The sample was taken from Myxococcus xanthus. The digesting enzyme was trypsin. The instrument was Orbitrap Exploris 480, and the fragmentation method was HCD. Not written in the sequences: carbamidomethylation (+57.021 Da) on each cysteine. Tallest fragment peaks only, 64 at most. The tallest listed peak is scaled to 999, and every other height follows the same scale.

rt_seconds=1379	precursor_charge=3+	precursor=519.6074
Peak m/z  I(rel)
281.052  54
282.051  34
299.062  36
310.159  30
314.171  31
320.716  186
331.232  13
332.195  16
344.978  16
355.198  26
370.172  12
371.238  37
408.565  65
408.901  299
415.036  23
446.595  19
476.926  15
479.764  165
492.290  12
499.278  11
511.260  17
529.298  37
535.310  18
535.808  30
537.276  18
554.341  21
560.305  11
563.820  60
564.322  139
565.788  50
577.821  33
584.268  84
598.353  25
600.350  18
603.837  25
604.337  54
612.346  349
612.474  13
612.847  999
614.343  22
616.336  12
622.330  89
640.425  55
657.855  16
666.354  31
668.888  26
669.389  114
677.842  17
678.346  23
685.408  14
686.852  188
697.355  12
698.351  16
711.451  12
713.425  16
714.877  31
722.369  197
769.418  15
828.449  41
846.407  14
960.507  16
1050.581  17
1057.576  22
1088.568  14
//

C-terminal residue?
Residue: arginine (R).

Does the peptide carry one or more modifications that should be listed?
Nope.

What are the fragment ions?
314.171: b3 | 479.764: y8²⁺ | 537.276: y9²⁺ | 565.788: y10²⁺ | 616.336: y6 | 622.330: y11²⁺ | 677.842: y12-H2O²⁺ | 678.346: y12-H2O²⁺ isotope | 686.852: y12²⁺ | 722.369: y13²⁺

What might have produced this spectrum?
- IAELGDWRGEALAR | high

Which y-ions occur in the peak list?
y6, y8, y9, y10, y11, y12 and y13.

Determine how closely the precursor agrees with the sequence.
The calculated value is m/z 519.6108, and the resulting error is -6.6 ppm.

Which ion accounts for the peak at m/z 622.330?
The peak at m/z 622.330 is y11²⁺: the last 11 residues (LGDWRGEALAR), charge 2+.

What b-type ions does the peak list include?
b3.